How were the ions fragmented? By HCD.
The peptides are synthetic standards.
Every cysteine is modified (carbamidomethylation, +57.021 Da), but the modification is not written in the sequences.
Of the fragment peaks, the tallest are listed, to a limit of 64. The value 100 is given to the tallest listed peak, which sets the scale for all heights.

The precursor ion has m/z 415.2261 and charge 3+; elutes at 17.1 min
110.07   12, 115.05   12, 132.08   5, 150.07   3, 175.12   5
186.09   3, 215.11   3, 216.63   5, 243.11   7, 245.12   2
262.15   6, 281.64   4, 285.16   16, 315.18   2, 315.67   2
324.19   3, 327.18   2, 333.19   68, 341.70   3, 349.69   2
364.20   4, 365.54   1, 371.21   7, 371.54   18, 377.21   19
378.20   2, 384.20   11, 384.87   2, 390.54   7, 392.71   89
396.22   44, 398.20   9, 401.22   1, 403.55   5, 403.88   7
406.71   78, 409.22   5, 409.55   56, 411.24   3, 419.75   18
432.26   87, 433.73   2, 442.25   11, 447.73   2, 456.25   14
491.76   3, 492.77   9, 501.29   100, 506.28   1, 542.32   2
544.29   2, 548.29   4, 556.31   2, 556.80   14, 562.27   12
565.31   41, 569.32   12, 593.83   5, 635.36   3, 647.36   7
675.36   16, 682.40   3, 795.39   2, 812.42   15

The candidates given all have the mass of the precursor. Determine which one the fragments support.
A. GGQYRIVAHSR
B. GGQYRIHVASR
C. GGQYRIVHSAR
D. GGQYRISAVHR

Choice B, GGQYRIHVASR. Matches (b and y ions) = 16 for A, 22 for B, 16 for C and 15 for D.

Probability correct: 0.99
Annotation: H immonium 110.07, b2 115.05, y1 175.12, int. GQ 186.09, a3 215.11, y4^2 216.63, b3 243.11, y2-NH3 245.12, y2 262.15, b5^2 281.64, y5^2 285.16, y3-H2O 315.18, y3 333.19, y6^2 341.70, y9^3 377.21, y10^3 396.22, b7-NH3^2 398.20, b7^2 406.71, p-H2O^3 409.22, p-NH3^3 409.55, y7-NH3^2 411.24, y7^2 419.75, y4 432.26, b8-NH3^2 447.73, b8^2 456.25, b9^2 491.76, y8-NH3^2 492.77, y8^2 501.29, y9-H2O^2 556.31, y9-NH3^2 556.80, b5 562.27, y9^2 565.31, y5 569.32, y10^2 593.83, a6 647.36, b6 675.36, y6 682.40, b7-NH3 795.39, b7 812.42